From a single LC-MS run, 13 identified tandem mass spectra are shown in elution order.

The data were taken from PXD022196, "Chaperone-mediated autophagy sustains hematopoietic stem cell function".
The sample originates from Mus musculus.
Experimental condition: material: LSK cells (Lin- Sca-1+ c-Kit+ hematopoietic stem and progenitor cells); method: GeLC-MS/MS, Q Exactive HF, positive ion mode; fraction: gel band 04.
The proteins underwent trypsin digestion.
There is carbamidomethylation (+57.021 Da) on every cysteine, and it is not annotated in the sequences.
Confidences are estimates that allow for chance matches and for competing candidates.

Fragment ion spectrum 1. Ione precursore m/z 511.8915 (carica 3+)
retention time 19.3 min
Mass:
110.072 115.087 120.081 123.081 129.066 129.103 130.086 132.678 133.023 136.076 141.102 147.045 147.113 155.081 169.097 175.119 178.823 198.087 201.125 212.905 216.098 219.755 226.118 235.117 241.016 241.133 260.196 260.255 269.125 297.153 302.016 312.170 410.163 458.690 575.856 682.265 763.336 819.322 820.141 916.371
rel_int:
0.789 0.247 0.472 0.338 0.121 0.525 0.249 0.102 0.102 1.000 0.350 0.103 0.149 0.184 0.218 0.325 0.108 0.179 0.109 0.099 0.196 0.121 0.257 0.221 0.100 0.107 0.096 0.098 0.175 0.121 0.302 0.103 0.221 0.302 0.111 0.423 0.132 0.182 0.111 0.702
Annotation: 175.12: y1 +R | 682.27: y5 | 819.32: y6 +H | 410.16: y6++ | 916.37: y7 +P | 458.69: y7++ | 129.07: internal AG | 141.10: internal PA-CO | 169.10: internal PA | 198.09: internal GAS-H2O | 216.10: internal GAS | 226.12: internal PAG | 235.12: internal PH | 297.15: internal PAGA | 110.07: imm H | 136.08: imm Y
Match: YPAGASAPHCEMSR (90%)
Elemental formula: C63H96N20O21S2
Bond coverage: 4 of 13
Taxon: Mus musculus
Measured neutral mass: 1532.653 Da

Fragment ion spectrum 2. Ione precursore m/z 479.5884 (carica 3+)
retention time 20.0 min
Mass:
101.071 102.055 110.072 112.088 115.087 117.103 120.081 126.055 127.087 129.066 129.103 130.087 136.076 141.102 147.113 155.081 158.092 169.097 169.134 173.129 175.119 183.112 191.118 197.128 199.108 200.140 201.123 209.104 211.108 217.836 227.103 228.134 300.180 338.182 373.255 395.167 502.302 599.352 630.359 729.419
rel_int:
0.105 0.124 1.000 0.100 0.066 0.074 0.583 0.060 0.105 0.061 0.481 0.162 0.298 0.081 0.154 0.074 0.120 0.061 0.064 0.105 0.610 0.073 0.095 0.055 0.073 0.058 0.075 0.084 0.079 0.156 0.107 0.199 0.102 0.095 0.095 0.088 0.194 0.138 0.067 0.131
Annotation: 175.12: y1 +R | 373.26: y3 +VV | 502.30: y4 +E | 599.35: y5 +P | 300.18: y5++ | 201.12: b2 +TV | 338.18: b3 +H | 158.09: y1-NH3 | 183.11: b2-H2O | 173.13: a2 | 101.07: internal AG-CO | 129.07: internal AG | 199.11: internal PE-CO | 209.10: internal HA | 227.10: internal PE | 395.17: internal HAGE | 102.06: imm E | 110.07: imm H | 112.09: imm R-NH3
Match: TVHAGEVGSPEVVR (90%)
Elemental formula: C61H101N19O21
Bond coverage: 6 of 13
Taxon: Mus musculus
Measured neutral mass: 1435.743 Da

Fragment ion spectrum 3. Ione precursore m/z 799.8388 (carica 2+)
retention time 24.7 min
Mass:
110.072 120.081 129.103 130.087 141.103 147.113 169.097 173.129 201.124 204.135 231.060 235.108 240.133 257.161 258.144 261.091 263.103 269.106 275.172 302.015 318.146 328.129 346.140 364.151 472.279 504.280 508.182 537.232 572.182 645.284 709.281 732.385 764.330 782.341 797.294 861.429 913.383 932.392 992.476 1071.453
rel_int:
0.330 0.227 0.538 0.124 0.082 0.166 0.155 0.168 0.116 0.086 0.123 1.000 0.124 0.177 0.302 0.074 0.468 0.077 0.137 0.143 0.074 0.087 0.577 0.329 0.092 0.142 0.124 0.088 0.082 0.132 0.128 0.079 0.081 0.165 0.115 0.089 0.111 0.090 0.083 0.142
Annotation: 147.11: y1 +K | 204.14: y2 +G | 504.28: y5 +GDK | 732.39: y7 +ID | 861.43: y8 +E | 992.48: y9 +M | 231.06: b2 +DD | 129.10: y1-H2O | 130.09: y1-NH3
Match: DDGSTMMEIDGDKGK (90%)
Elemental formula: C62H103N17O28S2
Bond coverage: 7 of 14
Taxon: Mus musculus
Measured neutral mass: 1597.663 Da

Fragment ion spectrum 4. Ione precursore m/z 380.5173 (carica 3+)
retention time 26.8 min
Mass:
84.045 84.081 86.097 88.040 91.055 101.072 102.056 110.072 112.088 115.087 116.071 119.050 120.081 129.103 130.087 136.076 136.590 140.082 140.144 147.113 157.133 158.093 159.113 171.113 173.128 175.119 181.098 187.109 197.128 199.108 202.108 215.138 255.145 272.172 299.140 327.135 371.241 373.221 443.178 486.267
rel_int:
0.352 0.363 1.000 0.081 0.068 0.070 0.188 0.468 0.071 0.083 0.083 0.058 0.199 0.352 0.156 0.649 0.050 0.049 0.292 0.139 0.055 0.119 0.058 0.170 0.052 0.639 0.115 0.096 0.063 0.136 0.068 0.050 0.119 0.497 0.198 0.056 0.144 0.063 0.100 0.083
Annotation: 175.12: y1 +R | 272.17: y2 +P | 136.59: y2++ | 371.24: y3 +V | 486.27: y4 +D | 327.14: b2 +YY | 158.09: y1-NH3 | 255.15: y2-NH3 | 299.14: a2 | 443.18: internal PTED | 84.05: imm E-H2O | 88.04: imm D | 102.06: imm E | 112.09: imm R-NH3 | 136.08: imm Y
Match: YYPTEDVPR (99%)
Elemental formula: C52H74N12O17
Bond coverage: 5 of 8
Taxon: Mus musculus
Measured neutral mass: 1138.530 Da

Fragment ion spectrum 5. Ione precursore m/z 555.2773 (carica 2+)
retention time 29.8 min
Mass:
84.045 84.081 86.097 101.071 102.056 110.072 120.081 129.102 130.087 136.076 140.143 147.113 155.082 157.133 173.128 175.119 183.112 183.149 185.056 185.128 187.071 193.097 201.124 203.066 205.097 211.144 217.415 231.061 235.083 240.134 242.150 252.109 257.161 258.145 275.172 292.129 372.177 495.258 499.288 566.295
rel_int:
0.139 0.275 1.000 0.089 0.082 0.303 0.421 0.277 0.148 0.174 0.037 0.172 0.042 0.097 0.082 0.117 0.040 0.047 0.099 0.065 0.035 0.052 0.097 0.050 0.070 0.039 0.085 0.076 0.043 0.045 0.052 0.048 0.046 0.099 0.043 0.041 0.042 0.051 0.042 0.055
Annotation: 147.11: y1 +K | 275.17: y2 +Q | 495.26: y4 +GY | 566.30: y5 +A | 231.06: b2 +DD | 129.10: y1-H2O | 130.09: y1-NH3 | 257.16: y2-H2O | 258.15: y2-NH3 | 203.07: a2 | 242.15: internal LAG | 292.13: internal AGY | 84.05: imm Q-NH3 | 84.08: imm K-NH3 | 86.10: imm L/I | 101.07: imm Q | 136.08: imm Y
Match: DDLSLAGYQK (99%)
Elemental formula: C48H76N12O18
Bond coverage: 5 of 9
Taxon: Mus musculus
Measured neutral mass: 1108.540 Da

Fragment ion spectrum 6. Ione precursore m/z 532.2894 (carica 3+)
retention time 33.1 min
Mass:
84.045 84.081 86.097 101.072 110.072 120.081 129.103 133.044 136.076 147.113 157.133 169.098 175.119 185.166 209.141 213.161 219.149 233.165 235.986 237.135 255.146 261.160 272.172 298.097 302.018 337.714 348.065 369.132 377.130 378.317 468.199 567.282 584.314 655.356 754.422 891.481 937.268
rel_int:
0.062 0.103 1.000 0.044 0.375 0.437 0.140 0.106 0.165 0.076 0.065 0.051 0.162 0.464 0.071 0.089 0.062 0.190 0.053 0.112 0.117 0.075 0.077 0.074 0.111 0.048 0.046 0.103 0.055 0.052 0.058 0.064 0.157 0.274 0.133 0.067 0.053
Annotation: 175.12: y1 +R | 272.17: y2 +P | 584.31: y5 +PTN | 655.36: y6 +A | 754.42: y7 +V | 891.48: y8 +H | 213.16: b2 +LV | 255.15: y2-NH3 | 185.17: a2 | 169.10: internal AP | 209.14: internal HV-CO | 233.17: internal FL-CO | 237.14: internal HV | 261.16: internal FL | 298.10: internal CH | 369.13: internal ACH | 86.10: imm L/I | 110.07: imm H | 120.08: imm F | 133.04: imm C(cam)
Match: LVFLACHVAPTNPR (99%)
Elemental formula: C72H115N21O18S
Bond coverage: 7 of 13
Taxon: Mus musculus
Measured neutral mass: 1593.846 Da

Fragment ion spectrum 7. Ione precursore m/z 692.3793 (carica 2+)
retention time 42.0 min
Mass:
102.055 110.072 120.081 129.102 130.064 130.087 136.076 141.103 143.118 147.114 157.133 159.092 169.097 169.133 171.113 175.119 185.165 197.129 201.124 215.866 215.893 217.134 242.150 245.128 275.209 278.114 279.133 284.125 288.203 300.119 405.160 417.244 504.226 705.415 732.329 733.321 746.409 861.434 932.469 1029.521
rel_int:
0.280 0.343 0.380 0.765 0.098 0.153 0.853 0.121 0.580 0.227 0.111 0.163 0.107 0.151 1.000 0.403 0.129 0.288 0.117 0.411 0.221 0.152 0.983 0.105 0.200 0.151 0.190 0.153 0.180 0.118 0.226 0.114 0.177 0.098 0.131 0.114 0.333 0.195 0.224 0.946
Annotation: 175.12: y1 +R | 288.20: y2 +L | 417.24: y3 +E | 746.41: y6 +TVE | 861.43: y7 +D | 932.47: y8 +A | 1029.52: y9 +P | 171.11: b2 +GI | 242.15: b3 +A | 143.12: a2 | 141.10: internal PA-CO | 169.10: internal PA | 201.12: internal TV | 284.13: internal PAD | 102.06: imm E
Match: GIALPADTVEELR (99%)
Elemental formula: C60H102N16O21
Bond coverage: 9 of 12
Taxon: Mus musculus
Measured neutral mass: 1382.744 Da

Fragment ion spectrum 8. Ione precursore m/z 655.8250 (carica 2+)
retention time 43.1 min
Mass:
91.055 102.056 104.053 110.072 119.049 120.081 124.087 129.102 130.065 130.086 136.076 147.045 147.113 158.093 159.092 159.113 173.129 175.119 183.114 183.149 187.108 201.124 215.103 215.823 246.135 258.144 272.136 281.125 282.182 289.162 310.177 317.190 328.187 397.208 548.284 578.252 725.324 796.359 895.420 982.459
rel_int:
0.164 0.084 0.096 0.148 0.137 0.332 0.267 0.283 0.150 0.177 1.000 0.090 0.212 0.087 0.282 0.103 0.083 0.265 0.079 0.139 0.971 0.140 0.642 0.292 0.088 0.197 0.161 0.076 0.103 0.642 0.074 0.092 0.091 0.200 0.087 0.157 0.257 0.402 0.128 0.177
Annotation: 175.12: y1 +R | 289.16: y2 +N | 578.25: y5 +SSD | 725.32: y6 +F | 796.36: y7 +A | 895.42: y8 +V | 982.46: y9 +S | 215.10: b2 +DV | 328.19: b3 +L | 158.09: y1-NH3 | 272.14: y2-NH3 | 310.18: b3-H2O | 397.21: b4-H2O | 187.11: a2 | 173.13: internal LS-CO | 183.11: internal LS-H2O | 201.12: internal LS | 258.14: internal SVA | 120.08: imm F
Match: DVLSVAFSSDNR isolated at M+1 (90%)
Elemental formula: C55H88N16O21
Bond coverage: 8 of 11
Measured neutral mass: 1309.635 Da (M+1 peak)

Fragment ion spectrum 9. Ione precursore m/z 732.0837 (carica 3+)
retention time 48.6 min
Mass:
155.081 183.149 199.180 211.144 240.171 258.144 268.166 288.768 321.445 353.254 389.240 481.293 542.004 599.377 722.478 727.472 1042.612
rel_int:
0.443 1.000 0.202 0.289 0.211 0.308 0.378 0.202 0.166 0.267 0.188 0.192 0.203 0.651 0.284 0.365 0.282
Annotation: 389.24: y3 +LEK | 599.38: y5 +PI | 727.47: y6 +K | 1042.61: y9 +SEV | 268.17: b3 +IGP | 258.14: y2-H2O | 240.17: a3 | 155.08: internal GP | 183.15: internal PI-CO | 211.14: internal PI
Match: IGPILDNSTLQSEVKPILEK (90%)
Elemental formula: C98H168N24O32
Bond coverage: 5 of 19
Taxon: Mus musculus
Measured neutral mass: 2193.229 Da

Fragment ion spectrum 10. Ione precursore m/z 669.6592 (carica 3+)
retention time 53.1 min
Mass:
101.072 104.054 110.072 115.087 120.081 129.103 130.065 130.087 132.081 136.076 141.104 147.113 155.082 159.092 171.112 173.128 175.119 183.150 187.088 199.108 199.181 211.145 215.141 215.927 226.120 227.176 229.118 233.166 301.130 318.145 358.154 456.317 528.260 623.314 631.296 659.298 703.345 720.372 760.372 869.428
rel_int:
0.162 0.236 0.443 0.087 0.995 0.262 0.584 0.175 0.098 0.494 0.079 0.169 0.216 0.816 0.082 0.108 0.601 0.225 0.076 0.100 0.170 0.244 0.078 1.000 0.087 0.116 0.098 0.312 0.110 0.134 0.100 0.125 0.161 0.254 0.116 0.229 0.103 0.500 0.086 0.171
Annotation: 175.12: y1 +R | 623.31: y5 | 720.37: y6 +P | 171.11: b2 +AV | 528.26: b5 +YHG | 659.30: b6 +M | 869.43: b8 +PL | 703.35: y6-NH3 | 760.37: y13-NH3++ | 155.08: internal PG | 183.15: internal PL-CO | 199.11: internal TP | 211.15: internal PL | 229.12: internal LD | 301.13: internal YH | 318.15: internal PGY | 358.15: internal YHG | 104.05: imm M | 110.07: imm H | 136.08: imm Y | 159.09: imm W
Match: AVYHGMPLMWTPGYLDR (90%)
Elemental formula: C93H135N23O23S2
Bond coverage: 7 of 16
Taxon: Mus musculus
Measured neutral mass: 2005.956 Da

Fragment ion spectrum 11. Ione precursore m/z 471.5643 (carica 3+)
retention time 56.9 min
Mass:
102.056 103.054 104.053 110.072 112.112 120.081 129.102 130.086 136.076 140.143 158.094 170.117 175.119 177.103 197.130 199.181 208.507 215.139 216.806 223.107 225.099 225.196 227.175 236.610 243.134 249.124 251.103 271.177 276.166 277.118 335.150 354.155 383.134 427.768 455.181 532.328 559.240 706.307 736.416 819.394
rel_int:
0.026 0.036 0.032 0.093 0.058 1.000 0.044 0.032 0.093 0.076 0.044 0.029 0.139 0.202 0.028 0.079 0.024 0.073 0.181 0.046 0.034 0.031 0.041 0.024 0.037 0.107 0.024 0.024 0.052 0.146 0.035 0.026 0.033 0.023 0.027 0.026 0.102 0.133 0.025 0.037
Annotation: 175.12: y1 +R | 335.15: y2 +C | 236.61: y3++ +H | 559.24: y4 +S | 706.31: y5 +F | 819.39: y6 +L | 158.09: y1-NH3 | 455.18: y3-NH3 | 177.10: a2 | 199.18: internal LL-CO | 215.14: internal EL-CO | 225.10: internal SH | 227.18: internal LL | 243.13: internal EL | 249.12: internal FE-CO | 277.12: internal FE | 102.06: imm E | 110.07: imm H | 120.08: imm F
Match: GFFELLFSHCR (99%)
Elemental formula: C66H93N17O16S
Bond coverage: 6 of 10
Taxon: Mus musculus
Measured neutral mass: 1411.671 Da

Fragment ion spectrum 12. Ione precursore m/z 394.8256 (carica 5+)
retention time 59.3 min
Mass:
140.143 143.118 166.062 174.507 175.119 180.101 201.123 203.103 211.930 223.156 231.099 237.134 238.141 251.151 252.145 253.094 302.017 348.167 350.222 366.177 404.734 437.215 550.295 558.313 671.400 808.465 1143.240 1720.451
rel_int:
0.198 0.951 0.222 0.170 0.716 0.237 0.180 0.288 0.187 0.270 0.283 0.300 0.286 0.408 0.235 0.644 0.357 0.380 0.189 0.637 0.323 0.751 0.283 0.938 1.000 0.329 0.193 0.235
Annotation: 175.12: y1 +R | 558.31: y4 +FVH | 671.40: y5 +L | 808.47: y6 +H | 404.73: y6++ | 143.12: a2 | 350.22: internal VHL | 366.18: internal LHD | 437.22: internal ALHD
Match: GLALHDILTEVHLFVHR (90%)
Elemental formula: C91H144N26O23
Bond coverage: 4 of 16
Taxon: Mus musculus
Measured neutral mass: 1969.092 Da

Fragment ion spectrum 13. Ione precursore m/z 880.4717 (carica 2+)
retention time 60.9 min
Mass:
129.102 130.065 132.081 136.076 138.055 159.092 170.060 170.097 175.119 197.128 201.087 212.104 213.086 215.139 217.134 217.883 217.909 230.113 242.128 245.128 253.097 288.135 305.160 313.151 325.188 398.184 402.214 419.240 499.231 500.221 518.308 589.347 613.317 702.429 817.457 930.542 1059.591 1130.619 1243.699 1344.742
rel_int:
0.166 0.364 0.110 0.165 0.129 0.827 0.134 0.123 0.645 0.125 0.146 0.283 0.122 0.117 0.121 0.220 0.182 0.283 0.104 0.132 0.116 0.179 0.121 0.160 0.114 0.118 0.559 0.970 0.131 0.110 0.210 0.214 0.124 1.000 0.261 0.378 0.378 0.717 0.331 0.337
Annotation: 175.12: y1 +R | 419.24: y3 +PF | 518.31: y4 +V | 589.35: y5 +A | 702.43: y6 +L | 817.46: y7 +D | 930.54: y8 +L | 1059.59: y9 +E | 1130.62: y10 +A | 1243.70: y11 +L | 1344.74: y12 +T | 288.14: b2 +WT | 305.16: y2-NH3 | 402.21: y3-NH3 | 398.18: b3-H2O | 499.23: b4-H2O | 197.13: internal VP | 201.09: internal AE | 212.10: internal TQ-H2O | 215.14: internal TL | 217.13: internal PF-CO | 230.11: internal TQ | 245.13: internal PF | 159.09: imm W
Match: WTQTLAELDLAVPFR (99%)
Elemental formula: C82H126N20O23
Bond coverage: 12 of 14
Taxon: Mus musculus
Measured neutral mass: 1758.929 Da